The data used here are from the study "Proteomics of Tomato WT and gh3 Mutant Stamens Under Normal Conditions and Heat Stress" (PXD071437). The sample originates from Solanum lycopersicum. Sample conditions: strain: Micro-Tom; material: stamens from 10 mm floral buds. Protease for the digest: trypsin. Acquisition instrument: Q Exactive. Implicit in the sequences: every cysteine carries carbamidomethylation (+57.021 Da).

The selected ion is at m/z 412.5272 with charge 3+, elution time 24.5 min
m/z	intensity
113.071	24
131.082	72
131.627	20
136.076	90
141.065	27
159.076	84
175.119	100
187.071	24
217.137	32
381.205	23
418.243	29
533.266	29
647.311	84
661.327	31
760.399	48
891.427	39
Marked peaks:
* 175.119 = y1 +R
* 418.243 = y3 +KD
* 533.266 = y4 +D
* 647.311 = y5 +N
* 760.399 = y6 +I
* 891.427 = y7 +M
* 159.076 = b2 +GT
* 141.065 = b2-H2O
* 131.082 = a2
* 187.071 = internal GE
Shortlist:
- GTGEMINDKDR - 99%
Chemical formula: C48H82N16O20S
Precursor error: -1.2 ppm
Cleavages seen: 7 of 10
Protein match: Uncharacterized protein (LOC101248484, A0A3Q7HHC2)
Location: 197-207
Measured neutral mass: 1234.560 Da
Stretches of unproven order: G1-T2, G3-E4, K9-D10